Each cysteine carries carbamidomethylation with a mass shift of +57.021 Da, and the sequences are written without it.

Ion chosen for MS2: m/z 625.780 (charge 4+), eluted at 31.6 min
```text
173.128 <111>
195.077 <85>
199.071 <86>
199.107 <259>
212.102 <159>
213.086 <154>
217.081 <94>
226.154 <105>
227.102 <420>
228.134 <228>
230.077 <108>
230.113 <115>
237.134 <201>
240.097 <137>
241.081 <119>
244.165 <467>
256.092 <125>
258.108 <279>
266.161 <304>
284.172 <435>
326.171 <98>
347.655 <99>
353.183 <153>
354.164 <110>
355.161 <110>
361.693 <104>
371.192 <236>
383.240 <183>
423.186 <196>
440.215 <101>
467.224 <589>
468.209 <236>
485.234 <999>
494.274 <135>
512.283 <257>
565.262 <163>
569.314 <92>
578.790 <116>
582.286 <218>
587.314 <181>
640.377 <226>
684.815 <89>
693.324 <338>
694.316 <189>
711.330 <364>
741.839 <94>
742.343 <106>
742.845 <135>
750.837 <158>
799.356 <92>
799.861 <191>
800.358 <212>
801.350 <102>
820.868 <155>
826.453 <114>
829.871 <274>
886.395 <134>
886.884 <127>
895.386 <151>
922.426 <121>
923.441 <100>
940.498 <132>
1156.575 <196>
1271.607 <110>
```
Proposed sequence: QELNPEMGTDNDSENWKEVHK
Confidence in the match: 0.99
PTMs: none; Monoisotopic mass: 2499.0972 Da; Intensity explained: 75%; Backbone bonds with an ion: 16 of 20; Source protein: L-lactate dehydrogenase B chain (LDHB, P07195); Protein positions: 213-233; Protein's organism: Homo sapiens
Peak assignments:
```text
173.128 <111> ?
195.077 <85> ?
199.071 <86> TD-H2O internal
199.107 <259> PE-CO internal
212.102 <159> NP internal
213.086 <154> ?
217.081 <94> TD internal
226.154 <105> ?
227.102 <420> PE internal
228.134 <228> LN internal
230.077 <108> DN internal
230.113 <115> a2
237.134 <201> VH internal
240.097 <137> b2-H2O
241.081 <119> b2-NH3
244.165 <467> ?
256.092 <125> ?
258.108 <279> b2
266.161 <304> y2-H2O
284.172 <435> y2
326.171 <98> ?
347.655 <99> ?
353.183 <153> b3-H2O
354.164 <110> b3-NH3
355.161 <110> ?
361.693 <104> ?
371.192 <236> b3
383.240 <183> y3
423.186 <196> ?
440.215 <101> ?
467.224 <589> b4-H2O
468.209 <236> b4-NH3
485.234 <999> b4
494.274 <135> y4-H2O
512.283 <257> y4
565.262 <163> b5-NH3
569.314 <92> ?
578.790 <116> y9++
582.286 <218> b5
587.314 <181> ?
640.377 <226> y5
684.815 <89> y11-NH3++
693.324 <338> y11++
694.316 <189> ?
711.330 <364> b6
741.839 <94> y12-H2O++
742.343 <106> y12-H2O++ iso1
742.845 <135> y12-H2O++ iso2
750.837 <158> y12++
799.356 <92> ?
799.861 <191> ?
800.358 <212> ?
801.350 <102> ?
820.868 <155> y14-H2O++
826.453 <114> y6
829.871 <274> y14++
886.395 <134> y15-H2O++
886.884 <127> y15-NH3++
895.386 <151> y15++
922.426 <121> ?
923.441 <100> ?
940.498 <132> y7
1156.575 <196> y9
1271.607 <110> y10
```

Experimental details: organism=Homo sapiens. Sample conditions: clinical group: rheumatoid arthritis; material: CD4+ T cells; method: LC-MS/MS Q Exactive. Fragmentation was carried out by HCD.